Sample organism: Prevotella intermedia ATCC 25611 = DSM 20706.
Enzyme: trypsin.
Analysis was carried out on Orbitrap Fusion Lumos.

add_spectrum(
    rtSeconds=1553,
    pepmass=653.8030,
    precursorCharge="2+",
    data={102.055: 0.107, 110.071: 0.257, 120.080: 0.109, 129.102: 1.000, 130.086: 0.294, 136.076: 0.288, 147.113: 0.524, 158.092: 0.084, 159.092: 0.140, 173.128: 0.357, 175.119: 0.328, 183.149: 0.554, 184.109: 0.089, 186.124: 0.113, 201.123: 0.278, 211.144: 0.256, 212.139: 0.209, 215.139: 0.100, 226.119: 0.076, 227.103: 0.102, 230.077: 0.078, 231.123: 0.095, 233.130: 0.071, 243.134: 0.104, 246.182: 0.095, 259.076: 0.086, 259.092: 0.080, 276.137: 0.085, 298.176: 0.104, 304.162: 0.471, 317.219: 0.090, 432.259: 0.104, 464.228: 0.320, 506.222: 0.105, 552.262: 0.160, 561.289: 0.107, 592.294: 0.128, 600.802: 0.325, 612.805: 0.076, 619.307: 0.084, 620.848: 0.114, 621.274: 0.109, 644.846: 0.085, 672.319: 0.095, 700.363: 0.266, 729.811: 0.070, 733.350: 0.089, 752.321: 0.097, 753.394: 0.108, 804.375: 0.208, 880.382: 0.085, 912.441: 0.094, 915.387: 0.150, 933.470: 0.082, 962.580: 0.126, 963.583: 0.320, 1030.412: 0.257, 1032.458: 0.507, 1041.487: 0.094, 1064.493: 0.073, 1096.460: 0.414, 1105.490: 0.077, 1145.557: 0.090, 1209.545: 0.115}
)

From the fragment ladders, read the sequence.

The precursor is at m/z 653.8030, its charge is 2+, and its neutral mass is 1305.591 Da.

In the y series, reading runs from the C-terminus and begins at water plus a proton (19.018):
y1 175.119: +156.101 = R
y2 304.162: +129.043 = E
y4 506.222: +202.060 = a gap consistent with A + M, or D + S
y5 619.307: +113.085 = L/I
y6 733.350: +114.043 = N
y7 880.382: +147.032 = M(+15.99)
y9 1096.460: +216.078 = a gap consistent with D + T, or E + S
y10 1209.545: +113.085 = L/I
What remains between the final y ion and the whole peptide (MH+)? 97.05 = P

b ladder, read from the N-terminal end, beginning with a proton (1.007):
b2 211.144: +210.137 = a gap consistent with L/I + P
b3 298.176: +87.032 = S

Joining the ladders at b 298.176 and y 880.382: 129.05 = E

These singly charged ions give only part of the sequence: PLSEM[+15.9949]NL[gap 202.060]ER. Read L as L or I.

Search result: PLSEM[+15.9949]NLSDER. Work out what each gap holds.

202.060 = SD (calculated 202.059)
The whole peptide comes to 1305.587 Da, against 1305.591 measured.

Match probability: 99%
Fragment assignments:
- 102.055: E immonium
- 158.092: y1-NH3
- 175.119: y1
- 183.149: a2
- 211.144: b2
- 298.176: b3
- 304.162: y2
- 506.222: y4
- 619.307: y5
- 733.350: y6
- 880.382: y7
- 1032.458: y9-CH4SO
- 1096.460: y9
- 1209.545: y10